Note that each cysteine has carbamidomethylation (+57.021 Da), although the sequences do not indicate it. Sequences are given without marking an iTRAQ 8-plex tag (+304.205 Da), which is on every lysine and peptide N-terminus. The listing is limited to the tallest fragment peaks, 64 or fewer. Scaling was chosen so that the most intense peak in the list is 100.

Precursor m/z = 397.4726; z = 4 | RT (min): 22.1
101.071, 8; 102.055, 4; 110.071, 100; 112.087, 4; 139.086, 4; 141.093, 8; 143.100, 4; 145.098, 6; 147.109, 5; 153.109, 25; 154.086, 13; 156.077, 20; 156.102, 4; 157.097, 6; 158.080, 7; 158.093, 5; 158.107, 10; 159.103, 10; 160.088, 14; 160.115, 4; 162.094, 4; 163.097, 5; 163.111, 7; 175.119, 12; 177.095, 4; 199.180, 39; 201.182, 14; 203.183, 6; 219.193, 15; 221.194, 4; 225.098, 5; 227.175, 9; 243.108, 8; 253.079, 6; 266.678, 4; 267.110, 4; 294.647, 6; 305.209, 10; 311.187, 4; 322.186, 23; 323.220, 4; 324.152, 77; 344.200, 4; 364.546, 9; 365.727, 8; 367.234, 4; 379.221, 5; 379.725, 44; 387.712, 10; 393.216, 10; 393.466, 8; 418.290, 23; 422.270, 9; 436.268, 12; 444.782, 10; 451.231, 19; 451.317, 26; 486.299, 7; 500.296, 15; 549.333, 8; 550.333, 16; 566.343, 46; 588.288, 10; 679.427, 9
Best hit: ARPEIQHEFR [firm]
Mods: only the fixed ones
Monoisotopic mass: 1585.8632 Da
Backbone bonds with an ion: 7 of 9
Species: Penaeus vannamei
Neutral mass: 1585.861 Da
Order not fixed by the main ion series: A1-R2, P3-E4
Annotated peaks:
175.12 → y(1) +R
322.19 → y(2) +F
451.23 → y(3) +E
588.29 → y(4) +H
294.65 → y(4) 2+
266.68 → b(2) 2+ +AR
379.73 → b(4) 2+ +PE
436.27 → b(5) 2+ +I
500.30 → b(6) 2+ +Q
158.09 → y(1)-NH3
393.22 → precursor-NH3 4+
101.07 → Imm-Q
102.06 → Imm-E
110.07 → Imm-H
112.09 → Imm-R-NH3
305.21 → cleaved tag
393.47 → precursor-NH3 4+ 13C

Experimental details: The biological source of the sample is Penaeus vannamei. Sample details: material: hepatopancreas; treatment: white spot syndrome virus infection; time: 12 h post infection. For digestion, trypsin was used. MS/MS acquired on Q Exactive HF.